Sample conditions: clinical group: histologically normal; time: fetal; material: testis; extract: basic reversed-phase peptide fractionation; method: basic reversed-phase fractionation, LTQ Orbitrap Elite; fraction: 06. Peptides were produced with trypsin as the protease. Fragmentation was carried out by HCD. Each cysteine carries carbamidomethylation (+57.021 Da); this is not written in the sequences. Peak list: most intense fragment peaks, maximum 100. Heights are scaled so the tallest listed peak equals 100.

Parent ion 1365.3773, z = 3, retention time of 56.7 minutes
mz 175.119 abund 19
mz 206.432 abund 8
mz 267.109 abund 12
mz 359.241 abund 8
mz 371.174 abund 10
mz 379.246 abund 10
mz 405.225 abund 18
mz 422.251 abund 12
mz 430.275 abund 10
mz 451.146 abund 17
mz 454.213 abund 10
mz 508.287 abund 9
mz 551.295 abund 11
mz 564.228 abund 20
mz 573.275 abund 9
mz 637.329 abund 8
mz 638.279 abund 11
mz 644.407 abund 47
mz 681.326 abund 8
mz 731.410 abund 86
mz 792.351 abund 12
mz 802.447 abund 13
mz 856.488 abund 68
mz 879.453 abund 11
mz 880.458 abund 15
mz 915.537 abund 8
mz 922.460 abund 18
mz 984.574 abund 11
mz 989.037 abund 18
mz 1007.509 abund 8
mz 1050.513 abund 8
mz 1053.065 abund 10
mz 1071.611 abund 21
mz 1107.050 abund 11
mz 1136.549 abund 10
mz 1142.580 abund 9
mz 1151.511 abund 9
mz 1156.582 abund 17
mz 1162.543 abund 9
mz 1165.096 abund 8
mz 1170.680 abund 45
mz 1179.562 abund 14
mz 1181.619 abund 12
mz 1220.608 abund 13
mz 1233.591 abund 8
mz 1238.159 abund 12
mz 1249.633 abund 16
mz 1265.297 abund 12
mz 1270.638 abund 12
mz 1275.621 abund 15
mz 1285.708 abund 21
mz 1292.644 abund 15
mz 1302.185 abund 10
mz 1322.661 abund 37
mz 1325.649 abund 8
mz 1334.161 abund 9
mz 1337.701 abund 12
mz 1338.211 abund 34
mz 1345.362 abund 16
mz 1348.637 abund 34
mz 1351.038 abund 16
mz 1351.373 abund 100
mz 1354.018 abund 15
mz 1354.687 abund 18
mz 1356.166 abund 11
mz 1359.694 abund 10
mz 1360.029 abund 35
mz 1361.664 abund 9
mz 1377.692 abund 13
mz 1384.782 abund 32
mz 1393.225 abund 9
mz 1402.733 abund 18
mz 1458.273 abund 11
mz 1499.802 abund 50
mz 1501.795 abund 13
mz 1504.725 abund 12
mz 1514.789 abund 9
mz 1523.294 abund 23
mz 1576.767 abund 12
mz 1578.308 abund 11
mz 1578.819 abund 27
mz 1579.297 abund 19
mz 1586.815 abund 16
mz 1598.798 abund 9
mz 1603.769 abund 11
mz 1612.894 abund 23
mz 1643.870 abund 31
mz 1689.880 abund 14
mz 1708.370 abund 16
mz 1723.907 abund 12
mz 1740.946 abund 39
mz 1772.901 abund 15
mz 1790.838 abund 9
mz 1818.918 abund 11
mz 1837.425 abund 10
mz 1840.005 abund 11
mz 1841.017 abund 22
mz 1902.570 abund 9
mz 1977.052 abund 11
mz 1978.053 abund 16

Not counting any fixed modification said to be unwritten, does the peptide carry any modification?
Yes, carbamylation on the N-terminus.

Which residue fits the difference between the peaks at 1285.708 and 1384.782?
For a gap of 99.074, the match is valine (V), with residue mass 99.068.

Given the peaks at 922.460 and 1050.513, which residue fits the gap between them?
Observed difference: 128.053. Matching residue: glutamine (Q). Residue mass: 128.059.

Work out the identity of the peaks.
175.119 = y1 +R, 359.241 = y3 +AL, 430.275 = y4 +A, 644.407 = y6 +LT, 856.488 = y8 +PD, 984.574 = y9 +K, 1071.611 = y10 +S, 1170.680 = y11 +V, 1285.708 = y12 +D, 1384.782 = y13 +V, 1499.802 = y14 +D, 1612.894 = y15 +I, 1740.946 = y16 +Q, 1840.005 = y17 +V, 1977.052 = y18 +H, 989.037 = y18^2, 1053.065 = y19^2 +Q, 1181.619 = y21^2 +QE, 1238.159 = y22^2 +I, 1302.185 = y23^2 +Q, 1337.701 = y24^2 +A, 1458.273 = y26^2 +LQ, 1586.815 = y28^2 +QE, 1270.638 = y33^3, 422.251 = b3 +(+43.01)-KLH, 551.295 = b4 +E, 922.460 = b7 +EEI, 1050.513 = b8 +Q, 1179.562 = b9 +E, 1292.644 = b10 +L, 1723.907 = y16-17, 1393.225 = y25-17^2, 1578.308 = y28-17^2, 405.225 = b3-17, 792.351 = b6-17, 1162.543 = b9-17, 1275.621 = b10-17, 1359.694 = precursor-17^3, 1338.211 = y24^2 isotope, 1360.029 = precursor-17^3 isotope, 1578.819 = y28-17^2 isotope, 1841.017 = y17 isotope, 1978.053 = y18 isotope

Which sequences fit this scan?
(+43.01)-KLHEEEIQELQAQIQEQHVQIDVDVSKPDLTAALR
P(correct): 99%